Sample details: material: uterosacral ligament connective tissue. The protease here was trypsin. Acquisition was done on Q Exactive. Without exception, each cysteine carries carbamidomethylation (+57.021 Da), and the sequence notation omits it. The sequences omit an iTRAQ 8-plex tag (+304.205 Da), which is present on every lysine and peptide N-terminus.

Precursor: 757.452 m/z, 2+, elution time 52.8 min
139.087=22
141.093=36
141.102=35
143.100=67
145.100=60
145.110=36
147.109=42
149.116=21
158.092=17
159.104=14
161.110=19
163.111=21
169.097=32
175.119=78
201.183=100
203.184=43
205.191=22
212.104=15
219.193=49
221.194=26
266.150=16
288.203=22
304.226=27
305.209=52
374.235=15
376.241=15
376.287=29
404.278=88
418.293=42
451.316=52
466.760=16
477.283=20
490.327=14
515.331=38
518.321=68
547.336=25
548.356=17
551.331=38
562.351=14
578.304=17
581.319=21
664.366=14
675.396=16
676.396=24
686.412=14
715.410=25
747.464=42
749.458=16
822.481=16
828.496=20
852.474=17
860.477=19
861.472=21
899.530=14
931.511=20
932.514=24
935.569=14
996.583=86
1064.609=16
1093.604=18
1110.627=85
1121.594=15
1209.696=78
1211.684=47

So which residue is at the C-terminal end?
R, arginine.

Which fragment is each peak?
158.092 y1-NH3, 175.119 y1, 288.203 y2, 376.287 a1, 404.278 b1, 490.327 a2, 515.331 y4, 518.321 b2, 686.412 b4, 715.410 y6, 828.496 y7, 899.530 y8, 996.583 y9, 1093.604 y10-NH3, 1110.627 y10

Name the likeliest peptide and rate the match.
{"VNPALAELNLR": "99%"}

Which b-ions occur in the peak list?
b1, b2 and b4.